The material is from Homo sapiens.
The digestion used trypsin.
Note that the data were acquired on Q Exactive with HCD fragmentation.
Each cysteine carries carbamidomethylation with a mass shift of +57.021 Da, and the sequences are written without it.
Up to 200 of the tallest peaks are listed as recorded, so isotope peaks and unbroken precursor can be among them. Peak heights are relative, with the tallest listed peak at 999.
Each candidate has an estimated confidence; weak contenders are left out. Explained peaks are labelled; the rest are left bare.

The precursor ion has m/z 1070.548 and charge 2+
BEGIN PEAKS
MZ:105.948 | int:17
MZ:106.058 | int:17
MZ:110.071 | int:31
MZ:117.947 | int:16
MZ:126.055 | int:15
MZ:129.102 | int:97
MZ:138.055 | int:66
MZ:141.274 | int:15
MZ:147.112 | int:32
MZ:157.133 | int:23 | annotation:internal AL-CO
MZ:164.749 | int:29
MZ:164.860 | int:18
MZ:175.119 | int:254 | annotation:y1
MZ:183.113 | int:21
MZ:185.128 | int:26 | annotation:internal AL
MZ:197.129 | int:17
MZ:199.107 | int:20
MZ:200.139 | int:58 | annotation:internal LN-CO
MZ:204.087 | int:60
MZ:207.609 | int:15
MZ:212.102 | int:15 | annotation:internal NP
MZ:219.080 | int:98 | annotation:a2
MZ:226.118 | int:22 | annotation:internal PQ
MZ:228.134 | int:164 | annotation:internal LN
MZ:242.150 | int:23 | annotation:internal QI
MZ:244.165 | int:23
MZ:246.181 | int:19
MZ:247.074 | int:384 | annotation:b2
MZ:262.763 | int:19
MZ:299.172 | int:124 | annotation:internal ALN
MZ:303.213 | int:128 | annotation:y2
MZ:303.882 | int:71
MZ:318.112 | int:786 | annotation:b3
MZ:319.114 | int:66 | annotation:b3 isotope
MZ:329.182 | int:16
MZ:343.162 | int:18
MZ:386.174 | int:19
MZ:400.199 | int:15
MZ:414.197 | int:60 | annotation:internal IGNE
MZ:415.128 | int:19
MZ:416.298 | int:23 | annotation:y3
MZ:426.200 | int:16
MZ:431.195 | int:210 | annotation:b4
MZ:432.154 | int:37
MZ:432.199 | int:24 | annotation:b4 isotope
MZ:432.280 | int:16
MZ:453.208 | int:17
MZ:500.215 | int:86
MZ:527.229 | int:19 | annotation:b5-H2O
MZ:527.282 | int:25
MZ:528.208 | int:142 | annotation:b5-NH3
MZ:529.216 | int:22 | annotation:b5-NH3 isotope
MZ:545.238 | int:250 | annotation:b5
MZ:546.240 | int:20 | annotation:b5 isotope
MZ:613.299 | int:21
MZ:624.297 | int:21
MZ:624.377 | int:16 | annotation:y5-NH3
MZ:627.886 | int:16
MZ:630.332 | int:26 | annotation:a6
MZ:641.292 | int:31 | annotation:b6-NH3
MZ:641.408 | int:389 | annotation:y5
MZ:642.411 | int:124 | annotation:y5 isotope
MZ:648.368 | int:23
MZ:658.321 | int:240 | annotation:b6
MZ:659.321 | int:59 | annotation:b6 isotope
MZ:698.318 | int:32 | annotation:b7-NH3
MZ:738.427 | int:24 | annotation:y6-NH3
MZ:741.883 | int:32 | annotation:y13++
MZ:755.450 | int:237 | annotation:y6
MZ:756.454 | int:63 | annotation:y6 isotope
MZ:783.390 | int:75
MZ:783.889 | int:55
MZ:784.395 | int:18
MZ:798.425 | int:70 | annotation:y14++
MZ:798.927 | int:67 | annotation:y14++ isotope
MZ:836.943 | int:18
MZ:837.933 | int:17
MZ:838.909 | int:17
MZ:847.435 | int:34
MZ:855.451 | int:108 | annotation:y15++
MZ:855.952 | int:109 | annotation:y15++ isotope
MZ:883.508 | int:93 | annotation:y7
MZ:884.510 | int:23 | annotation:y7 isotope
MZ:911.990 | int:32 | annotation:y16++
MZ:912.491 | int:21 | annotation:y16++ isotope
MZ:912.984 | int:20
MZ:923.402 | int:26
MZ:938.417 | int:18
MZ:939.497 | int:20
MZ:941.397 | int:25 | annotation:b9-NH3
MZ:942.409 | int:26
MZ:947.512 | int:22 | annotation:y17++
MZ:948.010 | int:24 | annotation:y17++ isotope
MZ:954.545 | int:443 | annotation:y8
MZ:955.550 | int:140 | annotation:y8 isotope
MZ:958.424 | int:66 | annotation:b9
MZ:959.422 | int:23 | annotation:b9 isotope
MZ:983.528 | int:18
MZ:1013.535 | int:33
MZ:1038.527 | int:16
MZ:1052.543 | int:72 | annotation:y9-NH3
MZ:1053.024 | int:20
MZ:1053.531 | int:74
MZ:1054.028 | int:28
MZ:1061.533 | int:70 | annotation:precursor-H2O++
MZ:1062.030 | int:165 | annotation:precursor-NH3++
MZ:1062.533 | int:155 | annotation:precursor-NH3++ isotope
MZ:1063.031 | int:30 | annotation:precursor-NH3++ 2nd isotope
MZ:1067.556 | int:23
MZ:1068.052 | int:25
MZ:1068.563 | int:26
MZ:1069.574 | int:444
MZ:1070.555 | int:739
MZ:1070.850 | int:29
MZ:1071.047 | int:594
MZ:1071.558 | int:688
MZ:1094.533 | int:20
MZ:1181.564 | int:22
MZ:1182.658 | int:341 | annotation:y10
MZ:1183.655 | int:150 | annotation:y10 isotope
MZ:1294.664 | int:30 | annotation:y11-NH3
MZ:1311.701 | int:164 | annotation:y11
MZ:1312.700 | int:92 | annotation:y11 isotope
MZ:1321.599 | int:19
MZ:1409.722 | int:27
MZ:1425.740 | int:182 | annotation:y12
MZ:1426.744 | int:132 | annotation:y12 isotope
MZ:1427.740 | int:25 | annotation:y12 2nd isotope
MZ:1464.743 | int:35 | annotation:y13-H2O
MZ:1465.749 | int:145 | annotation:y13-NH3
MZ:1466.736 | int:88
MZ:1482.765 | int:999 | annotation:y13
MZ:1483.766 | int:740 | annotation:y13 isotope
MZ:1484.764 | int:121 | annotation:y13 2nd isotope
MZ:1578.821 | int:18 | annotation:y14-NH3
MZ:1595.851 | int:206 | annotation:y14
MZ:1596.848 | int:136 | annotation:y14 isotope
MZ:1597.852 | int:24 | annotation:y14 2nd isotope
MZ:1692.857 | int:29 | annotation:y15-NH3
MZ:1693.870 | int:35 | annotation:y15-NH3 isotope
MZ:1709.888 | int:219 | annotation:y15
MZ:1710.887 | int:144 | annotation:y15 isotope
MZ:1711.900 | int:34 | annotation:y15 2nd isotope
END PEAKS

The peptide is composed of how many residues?
A total of 19 residues.

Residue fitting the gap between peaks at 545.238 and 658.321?
A difference of 113.083 is observed; it matches leucine or isoleucine (L/I), residue mass 113.084.

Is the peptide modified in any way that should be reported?
No.

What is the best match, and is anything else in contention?
DMALNIGNEIDAQNPQIKR
Certainty: near certain, 99%

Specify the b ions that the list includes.
b2, b3, b4, b5, b6 and b9.